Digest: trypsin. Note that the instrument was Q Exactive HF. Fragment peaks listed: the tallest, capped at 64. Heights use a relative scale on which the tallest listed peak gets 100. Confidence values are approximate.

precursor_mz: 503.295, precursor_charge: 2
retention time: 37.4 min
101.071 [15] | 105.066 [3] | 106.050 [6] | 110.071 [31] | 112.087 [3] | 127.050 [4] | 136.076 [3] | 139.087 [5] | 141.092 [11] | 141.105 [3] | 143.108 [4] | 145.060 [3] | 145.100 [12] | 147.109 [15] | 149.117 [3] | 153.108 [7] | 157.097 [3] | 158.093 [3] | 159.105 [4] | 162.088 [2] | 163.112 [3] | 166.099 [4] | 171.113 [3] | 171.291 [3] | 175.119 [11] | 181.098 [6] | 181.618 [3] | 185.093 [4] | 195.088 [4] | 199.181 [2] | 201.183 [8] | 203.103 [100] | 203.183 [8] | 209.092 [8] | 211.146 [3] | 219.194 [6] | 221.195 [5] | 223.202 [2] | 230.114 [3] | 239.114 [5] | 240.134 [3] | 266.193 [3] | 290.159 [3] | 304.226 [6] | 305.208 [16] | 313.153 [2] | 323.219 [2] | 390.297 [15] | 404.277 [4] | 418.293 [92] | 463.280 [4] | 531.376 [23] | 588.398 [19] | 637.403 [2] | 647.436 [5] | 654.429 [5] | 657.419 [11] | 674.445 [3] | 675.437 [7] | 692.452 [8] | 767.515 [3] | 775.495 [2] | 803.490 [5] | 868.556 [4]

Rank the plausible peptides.
[iTRAQ8plex]-LLGSQPS
Est. probability: 0.95

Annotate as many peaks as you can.
101.071 [immonium Q], 106.050 [y1], 127.050 [internal GS-18], 145.060 [internal GS], 171.113 [internal LG], 185.093 [y2-18], 203.103 [y2], 313.153 [y3-18], 390.297 [a1], 418.293 [b1], 531.376 [b2], 588.398 [b3], 647.436 [a4], 657.419 [b4-18], 675.437 [b4], 775.495 [a5], 803.490 [b5]

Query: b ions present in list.
b1, b2, b3, b4 and b5.

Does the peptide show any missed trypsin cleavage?
None.

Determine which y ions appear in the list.
y1 and y2.

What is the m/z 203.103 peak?
mz=203.103; ion=y2; description=the last 2 residues (PS), charge 1+